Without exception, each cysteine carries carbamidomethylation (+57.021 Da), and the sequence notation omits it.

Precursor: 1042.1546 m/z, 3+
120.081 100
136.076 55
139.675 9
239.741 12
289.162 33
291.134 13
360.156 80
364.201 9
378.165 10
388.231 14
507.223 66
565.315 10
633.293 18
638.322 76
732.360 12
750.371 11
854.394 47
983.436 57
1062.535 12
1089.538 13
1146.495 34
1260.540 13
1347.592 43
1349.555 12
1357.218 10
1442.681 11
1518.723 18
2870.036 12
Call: [+27.9949]-YVSFLSAGHVPTTEFLSNYESESYVNR
ID confidence: tentative, 40%
Close rivals: nothing close
Precursor neutral mass: 3123.442 Da
What each peak is: 120.081 is F immonium, 136.076 is Y immonium, 289.162 is y2, 291.134 is b2, 360.156 is b3-H2O, 378.165 is b3, 388.231 is y3, 507.223 is b4-H2O, 638.322 is b5, 750.371 is b14-H2O²⁺, 854.394 is y7, 983.436 is y8, 1089.538 is b10, 1146.495 is y9, 1260.540 is y10, 1347.592 is y11, 1442.681 is y12-H2O

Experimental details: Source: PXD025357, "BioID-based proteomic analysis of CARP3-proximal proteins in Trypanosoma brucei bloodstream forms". The sample derives from Trypanosoma brucei. The digesting enzyme was trypsin. Instrument used: Q Exactive. Fragment peaks have been charge-reduced to 1+ wherever their charge could be determined.